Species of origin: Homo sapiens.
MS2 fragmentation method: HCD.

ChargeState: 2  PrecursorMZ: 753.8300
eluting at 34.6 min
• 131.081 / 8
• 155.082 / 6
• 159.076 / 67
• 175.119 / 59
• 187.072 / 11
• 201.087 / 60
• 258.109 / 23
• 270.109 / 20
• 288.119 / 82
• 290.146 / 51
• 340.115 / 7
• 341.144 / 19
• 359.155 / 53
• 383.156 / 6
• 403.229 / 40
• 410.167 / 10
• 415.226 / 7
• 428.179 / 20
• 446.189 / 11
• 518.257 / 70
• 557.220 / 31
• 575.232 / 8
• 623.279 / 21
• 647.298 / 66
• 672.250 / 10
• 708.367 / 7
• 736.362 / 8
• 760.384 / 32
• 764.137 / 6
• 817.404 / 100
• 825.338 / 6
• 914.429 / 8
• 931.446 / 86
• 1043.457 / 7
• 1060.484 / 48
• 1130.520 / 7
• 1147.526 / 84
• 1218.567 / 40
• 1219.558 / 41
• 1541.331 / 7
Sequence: TGEASENGLEDIDR selected as M+1, 0.90
Formula: C59H96N18O28
Share of listed intensity explained: 89%
Backbone bonds with an ion: 12 of 13
Taxon: Homo sapiens
Ion assignments:
• 131.081 / 8 <a2>
• 155.082 / 6 <none>
• 159.076 / 67 <b2>
• 175.119 / 59 <y1>
• 187.072 / 11 <internal GE>
• 201.087 / 60 <internal EA>
• 258.109 / 23 <internal GEA>
• 270.109 / 20 <b3-18>
• 288.119 / 82 <b3>
• 290.146 / 51 <y2>
• 340.115 / 7 <none>
• 341.144 / 19 <b4-18>
• 359.155 / 53 <b4>
• 383.156 / 6 <none>
• 403.229 / 40 <y3>
• 410.167 / 10 <none>
• 415.226 / 7 <none>
• 428.179 / 20 <b5-18>
• 446.189 / 11 <b5>
• 518.257 / 70 <y4>
• 557.220 / 31 <b6-18>
• 575.232 / 8 <b6>
• 623.279 / 21 <none>
• 647.298 / 66 <y5>
• 672.250 / 10 <b7-17>
• 708.367 / 7 <none>
• 736.362 / 8 <none>
• 760.384 / 32 <y6>
• 764.137 / 6 <none>
• 817.404 / 100 <y7>
• 825.338 / 6 <none>
• 914.429 / 8 <y8-17>
• 931.446 / 86 <y8>
• 1043.457 / 7 <y9-17>
• 1060.484 / 48 <y9>
• 1130.520 / 7 <none>
• 1147.526 / 84 <y10>
• 1218.567 / 40 <y11>
• 1219.558 / 41 <none>
• 1541.331 / 7 <none>